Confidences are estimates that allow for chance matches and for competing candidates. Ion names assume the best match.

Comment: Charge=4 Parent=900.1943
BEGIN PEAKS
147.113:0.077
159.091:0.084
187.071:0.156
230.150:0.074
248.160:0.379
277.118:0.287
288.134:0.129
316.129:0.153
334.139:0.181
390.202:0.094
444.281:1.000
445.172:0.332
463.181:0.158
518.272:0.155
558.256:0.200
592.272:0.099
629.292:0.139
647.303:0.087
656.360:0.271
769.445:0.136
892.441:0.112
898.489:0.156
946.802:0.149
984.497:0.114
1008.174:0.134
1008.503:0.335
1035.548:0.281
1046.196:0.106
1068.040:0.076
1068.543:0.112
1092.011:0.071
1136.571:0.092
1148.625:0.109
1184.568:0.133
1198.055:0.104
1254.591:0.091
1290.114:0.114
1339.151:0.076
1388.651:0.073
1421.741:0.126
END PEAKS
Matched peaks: y(1) at 147.113, Imm-W at 159.091, b(2) at 187.071, y(2)-H2O at 230.150, y(2) at 248.160, int FE at 277.118, b(3)-H2O at 316.129, b(3) at 334.139, int FEL at 390.202, y(4) at 444.281, b(4)-H2O at 445.172, b(4) at 463.181, y(9)^2 at 518.272, b(5)-H2O at 558.256, b(6)-H2O at 629.292, b(6) at 647.303, y(6) at 656.360, y(7) at 769.445, y(25)^3 at 892.441, y(8) at 898.489, y(26)^3 at 946.802, y(27)^3 at 984.497, y(28)^3 at 1008.174, y(28)^3+i at 1008.503, y(9) at 1035.548, y(20)^2 at 1068.040, y(20)^2+i at 1068.543, y(21)^2 at 1136.571, y(10) at 1148.625, y(12) at 1421.741
Possible peptides:
#1 EGFELALYSTSQHGDGSLANVSWLHELPDPVTK	confident
Elemental formula: C161H241N41O53
Theoretical neutral mass: 3596.7423 Da
Measured neutral mass: 3596.748 Da

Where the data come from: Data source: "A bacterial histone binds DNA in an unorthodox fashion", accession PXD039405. Experimental condition: organism: Bdellovibrio bacteriovorus; material: cells; extract: whole cell extract; method: Q Exactive, HCD, 120 min gradient. The proteins underwent trypsin digestion. These are HCD spectra.